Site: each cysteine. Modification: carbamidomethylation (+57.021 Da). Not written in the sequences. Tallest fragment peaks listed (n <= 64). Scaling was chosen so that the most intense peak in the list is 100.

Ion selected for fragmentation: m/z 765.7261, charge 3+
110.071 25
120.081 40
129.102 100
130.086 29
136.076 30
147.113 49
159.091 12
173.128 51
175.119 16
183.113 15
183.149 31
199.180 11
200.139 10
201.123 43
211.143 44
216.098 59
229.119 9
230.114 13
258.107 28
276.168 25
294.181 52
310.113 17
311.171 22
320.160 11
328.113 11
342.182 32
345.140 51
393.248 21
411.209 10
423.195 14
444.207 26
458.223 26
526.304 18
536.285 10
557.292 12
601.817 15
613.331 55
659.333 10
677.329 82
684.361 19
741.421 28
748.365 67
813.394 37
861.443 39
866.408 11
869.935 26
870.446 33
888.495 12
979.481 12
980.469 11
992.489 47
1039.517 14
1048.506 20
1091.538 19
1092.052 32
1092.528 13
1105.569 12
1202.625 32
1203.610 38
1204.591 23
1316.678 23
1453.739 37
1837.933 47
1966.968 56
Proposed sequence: ISQEVLGDHLGEEFKGYVFK [0.99]
Modified residues: none
Error: -0.8 ppm
Matched intensity: 70%
Species: Brachypodium distachyon
Neutral mass: 2294.156 Da
Matched peaks:
110.071 25 H immonium
120.081 40 F immonium
129.102 100 y1-H2O
130.086 29 y1-NH3
136.076 30 Y immonium
147.113 49 y1
159.091 12 n/a
173.128 51 a2
175.119 16 n/a
183.113 15 b2-H2O
183.149 31 n/a
199.180 11 n/a
200.139 10 n/a
201.123 43 b2
211.143 44 n/a
216.098 59 SQ internal
229.119 9 EV internal
230.114 13 QE-CO internal
258.107 28 QE internal
276.168 25 y2-H2O
294.181 52 y2
310.113 17 GDH internal
311.171 22 b3-H2O
320.160 11 GYV internal
328.113 11 n/a
342.182 32 n/a
345.140 51 SQE internal
393.248 21 y3
411.209 10 n/a
423.195 14 LGDH internal
444.207 26 SQEV internal
458.223 26 b4
526.304 18 n/a
536.285 10 n/a
557.292 12 b5
601.817 15 n/a
613.331 55 y5
659.333 10 n/a
677.329 82 n/a
684.361 19 n/a
741.421 28 y6
748.365 67 n/a
813.394 37 y14^2
861.443 39 b16-H2O^2
866.408 11 n/a
869.935 26 y15^2
870.446 33 b16^2
888.495 12 y7
979.481 12 b9
980.469 11 n/a
992.489 47 b18-H2O^2
1039.517 14 y18-NH3^2
1048.506 20 n/a
1091.538 19 y19^2
1092.052 32 n/a
1092.528 13 n/a
1105.569 12 n/a
1202.625 32 n/a
1203.610 38 y10
1204.591 23 n/a
1316.678 23 y11
1453.739 37 y12
1837.933 47 y16
1966.968 56 y17

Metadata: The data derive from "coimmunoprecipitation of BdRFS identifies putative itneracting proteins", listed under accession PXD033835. Material from Brachypodium distachyon was analysed. Sample details: material: leaf; health: healthy; extract: co-immunoprecipitation eluate, in-gel trypsin digest. Protease: trypsin. The measurements were made on Q Exactive HF. Multiply charged fragments may be listed at their singly charged m/z, since the data were charge-deconvoluted.